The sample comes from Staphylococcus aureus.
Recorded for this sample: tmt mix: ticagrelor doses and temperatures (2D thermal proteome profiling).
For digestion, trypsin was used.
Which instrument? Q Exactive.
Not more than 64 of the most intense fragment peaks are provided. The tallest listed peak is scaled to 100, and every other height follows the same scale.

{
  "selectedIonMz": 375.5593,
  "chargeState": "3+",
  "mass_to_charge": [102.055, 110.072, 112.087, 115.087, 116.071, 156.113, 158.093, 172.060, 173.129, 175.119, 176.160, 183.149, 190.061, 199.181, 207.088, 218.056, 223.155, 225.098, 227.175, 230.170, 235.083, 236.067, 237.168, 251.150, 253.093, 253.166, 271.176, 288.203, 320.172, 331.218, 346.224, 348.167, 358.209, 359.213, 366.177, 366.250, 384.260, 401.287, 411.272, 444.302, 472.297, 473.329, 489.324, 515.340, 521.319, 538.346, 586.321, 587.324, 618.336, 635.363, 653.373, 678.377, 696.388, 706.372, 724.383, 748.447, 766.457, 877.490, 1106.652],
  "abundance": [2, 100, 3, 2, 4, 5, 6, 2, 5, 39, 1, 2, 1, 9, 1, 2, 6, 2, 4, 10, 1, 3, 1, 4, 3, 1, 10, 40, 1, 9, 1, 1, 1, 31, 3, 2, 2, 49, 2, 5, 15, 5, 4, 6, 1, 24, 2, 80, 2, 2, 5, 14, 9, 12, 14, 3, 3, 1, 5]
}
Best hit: [TMT6plex]-ELDHIIR (0.99)
Molecular formula: C47[13C]4H86N13[15N]O14
Mass error: +0.7 ppm
Cleavages seen: 6 of 6
Observed mass: 1123.656 Da
Residues whose order the peaks leave open: none
Fragment annotation: 102.06 -> E immonium, 110.07 -> H immonium, 112.09 -> R-NH3 immonium, 158.09 -> y1-NH3, 175.12 -> y1, 199.18 -> II-CO internal, 223.16 -> HI-CO internal, 225.10 -> DH-CO internal, 227.18 -> II internal, 230.17 -> cleaved tag, 251.15 -> HI internal, 253.09 -> DH internal, 271.18 -> y2-NH3, 288.20 -> y2, 331.22 -> a1, 359.21 -> b1, 366.18 -> LDH internal, 384.26 -> y3-NH3, 401.29 -> y3, 444.30 -> a2, 472.30 -> b2, 521.32 -> y4-NH3, 538.35 -> y4, 587.32 -> b3, 635.36 -> y5-H2O, 653.37 -> y5, 696.39 -> a4, 706.37 -> b4-H2O, 724.38 -> b4, 748.45 -> y6-H2O, 766.46 -> y6